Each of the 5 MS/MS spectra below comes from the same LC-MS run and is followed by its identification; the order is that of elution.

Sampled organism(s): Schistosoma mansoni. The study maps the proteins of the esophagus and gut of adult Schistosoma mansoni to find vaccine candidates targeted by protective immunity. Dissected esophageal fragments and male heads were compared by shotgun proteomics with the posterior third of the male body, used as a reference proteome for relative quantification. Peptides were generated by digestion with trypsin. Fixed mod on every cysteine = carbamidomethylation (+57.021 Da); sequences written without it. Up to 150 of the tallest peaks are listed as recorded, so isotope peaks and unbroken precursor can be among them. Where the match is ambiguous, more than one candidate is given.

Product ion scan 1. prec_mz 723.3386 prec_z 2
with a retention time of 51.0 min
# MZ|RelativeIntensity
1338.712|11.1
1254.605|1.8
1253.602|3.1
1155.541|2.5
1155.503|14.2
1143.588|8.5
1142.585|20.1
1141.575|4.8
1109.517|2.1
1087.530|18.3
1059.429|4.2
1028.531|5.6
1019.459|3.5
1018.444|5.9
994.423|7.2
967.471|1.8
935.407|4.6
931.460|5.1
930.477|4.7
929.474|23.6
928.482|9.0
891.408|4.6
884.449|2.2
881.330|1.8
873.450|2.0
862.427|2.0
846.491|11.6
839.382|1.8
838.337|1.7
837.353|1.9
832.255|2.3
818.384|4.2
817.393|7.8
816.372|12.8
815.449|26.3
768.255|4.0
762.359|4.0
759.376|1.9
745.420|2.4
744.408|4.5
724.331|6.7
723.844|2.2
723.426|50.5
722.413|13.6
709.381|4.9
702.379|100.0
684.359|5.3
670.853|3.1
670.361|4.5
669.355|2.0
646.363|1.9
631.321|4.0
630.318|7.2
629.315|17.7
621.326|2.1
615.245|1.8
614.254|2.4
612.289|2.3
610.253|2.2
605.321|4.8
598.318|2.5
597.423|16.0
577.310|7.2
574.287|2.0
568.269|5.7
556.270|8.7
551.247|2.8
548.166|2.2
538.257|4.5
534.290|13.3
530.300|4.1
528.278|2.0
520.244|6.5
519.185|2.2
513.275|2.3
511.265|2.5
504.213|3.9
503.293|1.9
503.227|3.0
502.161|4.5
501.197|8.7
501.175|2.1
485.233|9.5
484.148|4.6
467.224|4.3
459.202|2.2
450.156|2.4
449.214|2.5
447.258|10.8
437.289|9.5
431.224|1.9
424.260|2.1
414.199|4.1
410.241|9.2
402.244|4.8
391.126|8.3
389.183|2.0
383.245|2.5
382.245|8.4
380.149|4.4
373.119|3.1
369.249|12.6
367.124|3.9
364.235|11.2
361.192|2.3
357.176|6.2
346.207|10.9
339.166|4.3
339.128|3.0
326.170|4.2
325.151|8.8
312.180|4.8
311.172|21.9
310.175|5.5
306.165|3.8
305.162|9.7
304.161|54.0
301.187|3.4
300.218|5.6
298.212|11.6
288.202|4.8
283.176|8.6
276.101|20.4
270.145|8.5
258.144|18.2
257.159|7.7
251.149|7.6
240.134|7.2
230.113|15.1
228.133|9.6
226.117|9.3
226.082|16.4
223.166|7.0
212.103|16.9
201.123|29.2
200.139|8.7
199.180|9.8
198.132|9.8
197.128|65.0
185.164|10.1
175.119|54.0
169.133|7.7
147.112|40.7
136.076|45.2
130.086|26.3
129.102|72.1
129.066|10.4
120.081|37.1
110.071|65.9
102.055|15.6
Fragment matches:
y1 175.12
y2 304.16
y4 520.24
y6 762.36
y7 891.41
y9 1087.53
b3 230.11
b3-H2O 212.10
immonium E 102.06
y2 isotope 305.16
y2 2nd isotope 306.17
Top candidate: ASAEPVELESEER
Match probability: 0.90

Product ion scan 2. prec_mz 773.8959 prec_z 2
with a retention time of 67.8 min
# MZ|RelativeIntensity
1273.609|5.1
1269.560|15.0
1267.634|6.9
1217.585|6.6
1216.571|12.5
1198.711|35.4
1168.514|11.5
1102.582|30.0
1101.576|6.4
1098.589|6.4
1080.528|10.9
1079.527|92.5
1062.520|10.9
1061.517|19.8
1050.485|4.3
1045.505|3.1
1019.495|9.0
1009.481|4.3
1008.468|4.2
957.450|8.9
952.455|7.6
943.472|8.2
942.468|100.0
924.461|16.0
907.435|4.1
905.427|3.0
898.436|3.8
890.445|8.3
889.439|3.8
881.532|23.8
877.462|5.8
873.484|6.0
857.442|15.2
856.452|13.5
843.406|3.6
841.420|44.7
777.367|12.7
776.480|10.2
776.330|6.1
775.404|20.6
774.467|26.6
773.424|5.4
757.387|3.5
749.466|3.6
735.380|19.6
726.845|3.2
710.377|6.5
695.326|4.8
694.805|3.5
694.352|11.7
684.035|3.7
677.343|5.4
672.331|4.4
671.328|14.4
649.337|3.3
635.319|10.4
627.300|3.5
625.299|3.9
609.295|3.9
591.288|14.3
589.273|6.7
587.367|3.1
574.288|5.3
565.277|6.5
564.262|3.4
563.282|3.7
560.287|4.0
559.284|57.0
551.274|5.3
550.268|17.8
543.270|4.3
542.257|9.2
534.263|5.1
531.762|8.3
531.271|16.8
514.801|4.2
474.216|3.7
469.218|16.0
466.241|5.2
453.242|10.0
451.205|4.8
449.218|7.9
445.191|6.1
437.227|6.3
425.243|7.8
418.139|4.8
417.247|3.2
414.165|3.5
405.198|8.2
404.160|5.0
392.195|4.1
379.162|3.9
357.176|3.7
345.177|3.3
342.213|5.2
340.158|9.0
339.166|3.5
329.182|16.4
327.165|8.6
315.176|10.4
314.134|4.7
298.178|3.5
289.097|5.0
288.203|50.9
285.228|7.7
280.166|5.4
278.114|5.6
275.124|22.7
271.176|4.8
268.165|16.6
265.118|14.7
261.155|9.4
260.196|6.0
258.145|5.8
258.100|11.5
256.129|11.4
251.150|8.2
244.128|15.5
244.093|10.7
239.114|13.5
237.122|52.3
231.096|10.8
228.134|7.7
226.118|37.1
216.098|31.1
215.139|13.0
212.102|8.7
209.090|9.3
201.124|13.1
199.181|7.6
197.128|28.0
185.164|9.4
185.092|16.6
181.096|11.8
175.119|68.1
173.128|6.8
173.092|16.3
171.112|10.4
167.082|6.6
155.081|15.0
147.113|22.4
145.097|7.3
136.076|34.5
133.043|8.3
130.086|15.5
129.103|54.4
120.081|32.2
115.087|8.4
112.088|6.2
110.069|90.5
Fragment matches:
y1 147.11
y2 261.16
y3 392.20
y4 449.22
y5 550.27
y6 649.34
y10 1101.58
b2 173.09
b3 244.13
b4 345.18
b6 543.27
b7 671.33
b11 1098.59
y1-H2O 129.10
y1-NH3 130.09
b2-H2O 155.08
b3-H2O 226.12
b4-H2O 327.17
a2 145.10
y5 isotope 551.27
b7 isotope 672.33
Top candidate: ATATTPQNLVTGMNK
Match probability: 0.90
Competing matches: LTAANGYPSIPNSNK, 0.05

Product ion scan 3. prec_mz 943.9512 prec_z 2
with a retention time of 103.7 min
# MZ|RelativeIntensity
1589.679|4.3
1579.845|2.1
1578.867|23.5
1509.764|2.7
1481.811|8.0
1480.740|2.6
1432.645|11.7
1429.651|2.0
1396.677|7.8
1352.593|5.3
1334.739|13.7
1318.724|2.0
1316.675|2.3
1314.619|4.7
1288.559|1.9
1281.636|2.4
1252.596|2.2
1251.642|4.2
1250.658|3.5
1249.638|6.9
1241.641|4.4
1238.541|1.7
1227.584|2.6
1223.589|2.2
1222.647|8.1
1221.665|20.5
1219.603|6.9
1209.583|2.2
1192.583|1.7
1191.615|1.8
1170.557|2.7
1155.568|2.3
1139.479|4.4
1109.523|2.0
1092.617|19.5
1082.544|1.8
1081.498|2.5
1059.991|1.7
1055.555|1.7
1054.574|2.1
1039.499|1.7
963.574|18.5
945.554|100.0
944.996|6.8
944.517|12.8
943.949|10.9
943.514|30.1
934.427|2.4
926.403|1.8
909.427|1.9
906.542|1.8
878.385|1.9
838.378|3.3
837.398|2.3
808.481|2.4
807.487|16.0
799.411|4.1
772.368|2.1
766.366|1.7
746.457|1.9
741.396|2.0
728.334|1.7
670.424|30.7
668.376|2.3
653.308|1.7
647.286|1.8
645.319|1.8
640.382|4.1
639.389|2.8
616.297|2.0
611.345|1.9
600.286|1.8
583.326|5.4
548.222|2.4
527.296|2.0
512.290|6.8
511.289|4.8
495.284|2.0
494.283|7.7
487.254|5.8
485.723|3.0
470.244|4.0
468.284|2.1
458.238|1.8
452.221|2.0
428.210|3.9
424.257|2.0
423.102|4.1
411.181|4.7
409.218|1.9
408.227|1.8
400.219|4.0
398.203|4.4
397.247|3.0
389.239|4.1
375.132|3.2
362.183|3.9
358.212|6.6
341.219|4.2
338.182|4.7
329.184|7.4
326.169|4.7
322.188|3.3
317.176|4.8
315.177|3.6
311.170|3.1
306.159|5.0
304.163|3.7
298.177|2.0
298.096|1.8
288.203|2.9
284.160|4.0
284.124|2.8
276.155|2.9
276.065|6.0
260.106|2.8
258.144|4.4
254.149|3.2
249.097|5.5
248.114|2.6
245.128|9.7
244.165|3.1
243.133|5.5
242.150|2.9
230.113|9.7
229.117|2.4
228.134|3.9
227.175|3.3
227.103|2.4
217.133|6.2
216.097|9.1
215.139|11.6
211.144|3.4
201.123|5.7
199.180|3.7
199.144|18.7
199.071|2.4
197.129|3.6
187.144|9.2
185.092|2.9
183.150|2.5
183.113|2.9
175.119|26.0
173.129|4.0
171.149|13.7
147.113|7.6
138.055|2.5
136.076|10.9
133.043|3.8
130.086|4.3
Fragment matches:
y1 147.11
y2 276.16
y3 389.24
y6 799.41
y12 1429.65
y13 1589.68
b2 199.14
b4 458.24
y1-NH3 130.09
y2-H2O 258.14
y10-H2O 1209.58
a2 171.15
precursor^2+ 943.95
immonium C(cam) 133.04
Top candidate: VVVCDSGEEICHILEK
Match probability: 0.90

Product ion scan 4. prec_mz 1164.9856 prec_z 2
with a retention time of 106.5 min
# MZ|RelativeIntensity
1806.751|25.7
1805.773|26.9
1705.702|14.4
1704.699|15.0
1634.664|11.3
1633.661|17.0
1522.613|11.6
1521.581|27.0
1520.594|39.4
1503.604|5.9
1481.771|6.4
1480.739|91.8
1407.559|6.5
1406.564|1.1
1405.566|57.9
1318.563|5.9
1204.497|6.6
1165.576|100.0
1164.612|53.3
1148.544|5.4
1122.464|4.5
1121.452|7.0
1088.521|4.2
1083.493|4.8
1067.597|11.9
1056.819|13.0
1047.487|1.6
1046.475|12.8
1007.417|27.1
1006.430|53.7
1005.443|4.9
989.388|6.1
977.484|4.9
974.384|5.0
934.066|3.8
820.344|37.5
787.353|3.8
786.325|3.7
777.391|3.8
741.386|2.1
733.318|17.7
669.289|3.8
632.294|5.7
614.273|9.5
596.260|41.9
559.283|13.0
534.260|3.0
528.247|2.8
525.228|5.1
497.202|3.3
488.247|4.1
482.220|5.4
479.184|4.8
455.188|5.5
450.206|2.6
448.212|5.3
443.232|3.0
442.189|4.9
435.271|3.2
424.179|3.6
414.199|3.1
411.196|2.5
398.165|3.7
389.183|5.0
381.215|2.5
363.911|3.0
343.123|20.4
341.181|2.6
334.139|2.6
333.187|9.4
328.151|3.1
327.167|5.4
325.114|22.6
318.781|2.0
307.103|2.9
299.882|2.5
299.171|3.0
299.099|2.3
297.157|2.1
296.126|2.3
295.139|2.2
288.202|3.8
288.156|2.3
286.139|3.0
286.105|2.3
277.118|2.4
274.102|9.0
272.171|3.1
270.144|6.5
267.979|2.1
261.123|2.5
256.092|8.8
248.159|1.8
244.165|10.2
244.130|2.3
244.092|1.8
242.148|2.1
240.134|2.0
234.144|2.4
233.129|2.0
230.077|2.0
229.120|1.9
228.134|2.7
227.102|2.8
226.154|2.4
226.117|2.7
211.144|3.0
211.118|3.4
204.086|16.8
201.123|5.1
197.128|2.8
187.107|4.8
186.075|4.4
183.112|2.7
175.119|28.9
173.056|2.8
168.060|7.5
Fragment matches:
y1 175.12
y3 482.22
y4 596.26
y5 733.32
y6 820.34
y7 1006.43
y8 1121.45
b2 173.06
b3 274.10
b7 632.29
y7-NH3 989.39
y9-CH4SO 1204.50
y11-CH4SO 1405.57
y12-CH4SO 1520.59
y15-CH4SO 1805.77
b3-H2O 256.09
b4-H2O 343.12
b5-H2O 442.19
b7-H2O 614.27
TSV-H2O internal 270.14
TSV internal 288.16
y8 isotope 1122.46
y11-CH4SO isotope 1406.56
Top candidate: DGTSVTAIDSNM(ox)DWSHNFCR
Match probability: 0.99

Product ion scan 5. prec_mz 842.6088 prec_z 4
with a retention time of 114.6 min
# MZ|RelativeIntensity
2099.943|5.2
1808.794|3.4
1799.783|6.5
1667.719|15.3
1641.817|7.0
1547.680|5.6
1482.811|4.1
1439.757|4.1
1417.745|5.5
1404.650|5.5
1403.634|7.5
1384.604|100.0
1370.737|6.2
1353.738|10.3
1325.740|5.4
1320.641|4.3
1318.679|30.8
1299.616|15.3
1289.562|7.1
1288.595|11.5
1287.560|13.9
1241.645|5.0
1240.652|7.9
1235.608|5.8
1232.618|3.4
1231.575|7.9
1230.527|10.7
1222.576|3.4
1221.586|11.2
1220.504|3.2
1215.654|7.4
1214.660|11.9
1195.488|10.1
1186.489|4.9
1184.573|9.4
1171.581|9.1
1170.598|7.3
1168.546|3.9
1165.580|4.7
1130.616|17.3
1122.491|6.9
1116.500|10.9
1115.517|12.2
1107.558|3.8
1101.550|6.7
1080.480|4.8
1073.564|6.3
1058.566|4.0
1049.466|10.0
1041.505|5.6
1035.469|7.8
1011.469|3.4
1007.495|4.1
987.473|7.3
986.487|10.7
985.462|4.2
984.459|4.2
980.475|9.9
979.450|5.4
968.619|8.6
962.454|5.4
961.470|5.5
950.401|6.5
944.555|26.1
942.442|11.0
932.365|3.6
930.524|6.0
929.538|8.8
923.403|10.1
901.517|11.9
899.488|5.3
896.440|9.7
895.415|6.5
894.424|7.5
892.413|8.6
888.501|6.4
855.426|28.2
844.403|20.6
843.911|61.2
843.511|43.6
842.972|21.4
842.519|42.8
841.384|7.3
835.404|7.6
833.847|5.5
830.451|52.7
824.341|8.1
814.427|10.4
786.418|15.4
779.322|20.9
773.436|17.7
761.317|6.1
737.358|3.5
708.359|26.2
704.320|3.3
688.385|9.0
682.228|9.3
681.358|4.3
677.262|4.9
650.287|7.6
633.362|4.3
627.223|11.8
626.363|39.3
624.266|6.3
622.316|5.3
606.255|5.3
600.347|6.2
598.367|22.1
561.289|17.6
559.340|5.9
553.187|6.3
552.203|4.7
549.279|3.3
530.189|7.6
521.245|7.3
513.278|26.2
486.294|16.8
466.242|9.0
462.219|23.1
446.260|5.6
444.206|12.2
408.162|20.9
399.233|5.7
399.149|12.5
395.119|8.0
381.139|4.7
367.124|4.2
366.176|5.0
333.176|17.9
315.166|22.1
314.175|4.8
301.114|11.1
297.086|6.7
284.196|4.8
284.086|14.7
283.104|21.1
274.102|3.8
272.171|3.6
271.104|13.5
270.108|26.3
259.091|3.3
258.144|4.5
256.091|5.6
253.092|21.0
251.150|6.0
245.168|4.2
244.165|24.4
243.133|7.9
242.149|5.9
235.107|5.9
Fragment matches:
y2 271.10
y3 408.16
y4 521.25
y5 650.29
y6 779.32
y7 892.41
y8 979.45
b3 399.23
b4 513.28
b5 626.36
b6 773.44
b7 830.45
b9 1058.57
b11 1288.60
b12 1403.63
b14 1547.68
b16 1799.78
y2-H2O 253.09
y6-H2O 761.32
b15-NH3 1667.72
b21-NH3^2+ 1186.49
a5 598.37
IHD internal 366.18
Top candidate: RIENIFGVEDDDSGHDTEEDDSLEEIHDH
Match probability: 0.99